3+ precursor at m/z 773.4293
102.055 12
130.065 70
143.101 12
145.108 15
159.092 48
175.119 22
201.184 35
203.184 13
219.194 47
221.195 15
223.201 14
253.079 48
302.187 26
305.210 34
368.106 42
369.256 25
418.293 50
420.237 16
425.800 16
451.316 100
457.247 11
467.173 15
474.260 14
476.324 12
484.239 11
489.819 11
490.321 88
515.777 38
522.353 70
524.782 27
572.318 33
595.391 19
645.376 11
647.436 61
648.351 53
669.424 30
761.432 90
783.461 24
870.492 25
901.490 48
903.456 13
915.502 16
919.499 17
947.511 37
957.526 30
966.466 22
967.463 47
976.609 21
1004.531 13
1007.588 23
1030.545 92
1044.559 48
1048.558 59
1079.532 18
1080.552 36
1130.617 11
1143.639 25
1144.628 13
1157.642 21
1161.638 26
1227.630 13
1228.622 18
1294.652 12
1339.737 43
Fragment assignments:
451.316 → y1
1030.545 → b6-H2O
761.432 → b4
522.353 → y2
1048.558 → b6
648.351 → b3
1044.559 → y7
159.092 → W immonium
947.511 → b5
305.210 → whole tag
957.526 → y6
669.424 → y3
1161.638 → b7
870.492 → y5
1143.639 → b7-H2O
783.461 → y4
1157.642 → y8
420.237 → b1
102.055 → E immonium
Suggested sequence: (+304.21)-DVEIWTILSSSNFAK(+304.21) (99%)
Elemental formula: C92[13C]14H168N24[15N]2O31; Precursor error: -5.1 ppm; Cleavages seen: 13 of 14; Protein: FAD dependent oxidoreductase (PHATRDRAFT_39046, B7G7N7); Position in protein: 297-311; Observed mass: 2317.266 Da

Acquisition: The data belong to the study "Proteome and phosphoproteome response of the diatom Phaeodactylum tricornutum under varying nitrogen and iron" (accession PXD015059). Sample origin: Phaeodactylum tricornutum. Sample details: material: cells. Protein cleavage by trypsin. Data acquired on LTQ Orbitrap Velos.